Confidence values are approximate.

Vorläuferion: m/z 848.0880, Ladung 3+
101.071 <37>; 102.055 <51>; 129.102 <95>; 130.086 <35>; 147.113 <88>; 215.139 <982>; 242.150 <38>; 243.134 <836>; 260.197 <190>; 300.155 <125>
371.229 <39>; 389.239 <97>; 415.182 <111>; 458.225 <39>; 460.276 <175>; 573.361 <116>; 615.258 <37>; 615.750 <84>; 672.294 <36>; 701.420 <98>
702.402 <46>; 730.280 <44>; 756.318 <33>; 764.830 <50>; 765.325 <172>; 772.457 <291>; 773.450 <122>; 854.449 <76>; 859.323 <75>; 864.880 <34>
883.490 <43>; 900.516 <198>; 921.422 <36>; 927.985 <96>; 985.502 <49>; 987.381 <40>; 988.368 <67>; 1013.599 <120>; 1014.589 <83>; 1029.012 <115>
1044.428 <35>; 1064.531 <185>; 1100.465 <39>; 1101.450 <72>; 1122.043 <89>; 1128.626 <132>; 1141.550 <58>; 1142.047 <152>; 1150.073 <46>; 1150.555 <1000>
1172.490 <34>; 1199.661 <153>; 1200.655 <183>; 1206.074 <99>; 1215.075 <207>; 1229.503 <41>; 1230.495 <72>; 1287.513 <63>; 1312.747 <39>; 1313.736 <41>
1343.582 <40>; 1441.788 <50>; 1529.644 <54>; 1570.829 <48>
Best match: LEGDASDFHEQ(+0.98)IADLQAQIAELK (prob. 99%)
Calculated mass: 2541.2235 Da | Source protein: Myosin-11 (MYH11, P35749) | Position in protein: 1060-1082 | Species: Homo sapiens | Stretches of unproven order: none
Annotated peaks:
101.071 <37> imm(Q); 102.055 <51> imm(E); 129.102 <95> y1-H2O; 130.086 <35> y1-NH3; 147.113 <88> y1; 215.139 <982> a2; 242.150 <38> internal LQ; 243.134 <836> b2; 260.197 <190> y2; 300.155 <125> b3
371.229 <39> y3-H2O; 389.239 <97> y3; 415.182 <111> b4; 458.225 <39> unassigned; 460.276 <175> y4; 573.361 <116> y5; 615.258 <37> unassigned; 615.750 <84> b11++; 672.294 <36> b12++; 701.420 <98> y6
702.402 <46> unassigned; 730.280 <44> unassigned; 756.318 <33> b14-H2O++; 764.830 <50> unassigned; 765.325 <172> b14++; 772.457 <291> y7; 773.450 <122> unassigned; 854.449 <76> y15++; 859.323 <75> unassigned; 864.880 <34> unassigned
883.490 <43> y8-NH3; 900.516 <198> y8; 921.422 <36> unassigned; 927.985 <96> y16++; 985.502 <49> y17++; 987.381 <40> unassigned; 988.368 <67> unassigned; 1013.599 <120> y9; 1014.589 <83> unassigned; 1029.012 <115> y18++
1044.428 <35> unassigned; 1064.531 <185> y19++; 1100.465 <39> unassigned; 1101.450 <72> b10; 1122.043 <89> y20++; 1128.626 <132> y10; 1141.550 <58> y21-H2O++; 1142.047 <152> y21-NH3++; 1150.073 <46> unassigned; 1150.555 <1000> y21++
1172.490 <34> unassigned; 1199.661 <153> y11; 1200.655 <183> y11 isotope; 1206.074 <99> y22-H2O++; 1215.075 <207> y22++; 1229.503 <41> unassigned; 1230.495 <72> b11; 1287.513 <63> unassigned; 1312.747 <39> y12; 1313.736 <41> unassigned
1343.582 <40> b12; 1441.788 <50> y13; 1529.644 <54> b14; 1570.829 <48> y14

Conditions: The sample analysed here came from Homo sapiens. Sample details: clinical group: histologically normal; time: adult; material: lung; extract: basic reversed-phase peptide fractionation; method: basic reversed-phase fractionation, LTQ Orbitrap Velos; fraction: 22. The sample was digested using trypsin. Fragmentation was carried out by HCD.